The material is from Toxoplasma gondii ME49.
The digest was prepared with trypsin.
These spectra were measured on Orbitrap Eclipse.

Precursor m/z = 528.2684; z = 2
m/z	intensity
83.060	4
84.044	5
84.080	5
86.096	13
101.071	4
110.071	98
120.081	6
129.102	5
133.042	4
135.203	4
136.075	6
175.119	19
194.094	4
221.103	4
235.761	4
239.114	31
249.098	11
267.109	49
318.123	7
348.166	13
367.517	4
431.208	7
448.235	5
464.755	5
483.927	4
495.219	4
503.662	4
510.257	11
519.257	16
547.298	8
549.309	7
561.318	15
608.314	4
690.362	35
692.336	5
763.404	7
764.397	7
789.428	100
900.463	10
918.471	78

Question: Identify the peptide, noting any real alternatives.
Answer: {"HEVEILC(cam)R": "99%"}

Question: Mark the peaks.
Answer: 84.04 (immonium E-H2O), 86.10 (immonium L/I), 110.07 (immonium H), 133.04 (immonium C(cam)), 175.12 (y1), 239.11 (a2), 249.10 (b2-H2O), 267.11 (b2), 318.12 (y2-NH3), 348.17 (b3-H2O), 431.21 (y3-NH3), 448.24 (y3), 495.22 (b4), 561.32 (y4), 690.36 (y5), 789.43 (y6), 900.46 (y7-H2O), 918.47 (y7)

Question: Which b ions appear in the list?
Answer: b2 and b4.